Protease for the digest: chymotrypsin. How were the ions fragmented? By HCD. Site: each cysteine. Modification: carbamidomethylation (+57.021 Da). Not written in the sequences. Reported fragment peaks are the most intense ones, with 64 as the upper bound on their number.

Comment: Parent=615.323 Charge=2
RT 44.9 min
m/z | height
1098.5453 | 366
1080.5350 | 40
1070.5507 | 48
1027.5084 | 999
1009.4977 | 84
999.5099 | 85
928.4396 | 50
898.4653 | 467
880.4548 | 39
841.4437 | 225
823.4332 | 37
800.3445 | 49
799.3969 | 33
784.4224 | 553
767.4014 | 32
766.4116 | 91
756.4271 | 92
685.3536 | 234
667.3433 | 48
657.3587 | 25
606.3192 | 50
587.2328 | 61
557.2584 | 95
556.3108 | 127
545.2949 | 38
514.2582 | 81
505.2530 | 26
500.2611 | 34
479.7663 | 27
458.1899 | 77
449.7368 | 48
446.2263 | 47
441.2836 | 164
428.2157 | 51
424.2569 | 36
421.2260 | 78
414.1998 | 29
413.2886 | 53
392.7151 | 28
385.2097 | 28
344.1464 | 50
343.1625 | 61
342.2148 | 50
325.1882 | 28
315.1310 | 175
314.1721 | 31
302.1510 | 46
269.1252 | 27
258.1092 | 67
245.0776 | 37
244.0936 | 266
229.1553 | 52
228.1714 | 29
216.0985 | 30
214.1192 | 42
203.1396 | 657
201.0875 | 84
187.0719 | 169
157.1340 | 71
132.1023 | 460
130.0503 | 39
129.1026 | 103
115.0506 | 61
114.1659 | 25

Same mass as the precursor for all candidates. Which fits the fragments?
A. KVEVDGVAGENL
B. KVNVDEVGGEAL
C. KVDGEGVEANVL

Chosen: B (KVNVDEVGGEAL). How many b and y ions match? 3 for A, 18 for B and 5 for C.

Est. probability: 99%
Annotated peaks:
132.1023: y1
203.1396: y2
446.2263: y5
545.2949: y6
228.1714: b2
342.2148: b3
441.2836: b4
556.3108: b5
685.3536: b6
784.4224: b7
392.7151: b7^2
841.4437: b8
421.2260: b8^2
898.4653: b9
449.7368: b9^2
1027.5084: b10
514.2582: b10^2
1098.5453: b11
314.1721: y3-H2O
428.2157: y5-H2O
325.1882: b3-NH3
424.2569: b4-NH3
667.3433: b6-H2O
766.4116: b7-H2O
767.4014: b7-NH3
823.4332: b8-H2O
880.4548: b9-H2O
1009.4977: b10-H2O
505.2530: b10-H2O^2
1080.5350: b11-H2O
413.2886: a4
657.3587: a6
756.4271: a7
999.5099: a10
1070.5507: a11
606.3192: prec-H2O^2
115.0506: int GG
187.0719: int GE
201.0875: int EA
214.1192: int VN
244.0936: int GGE
245.0776: int DE
258.1092: int GEA
315.1310: int GGEA
343.1625: int EVGG
344.1464: int VDE
458.1899: int NVDE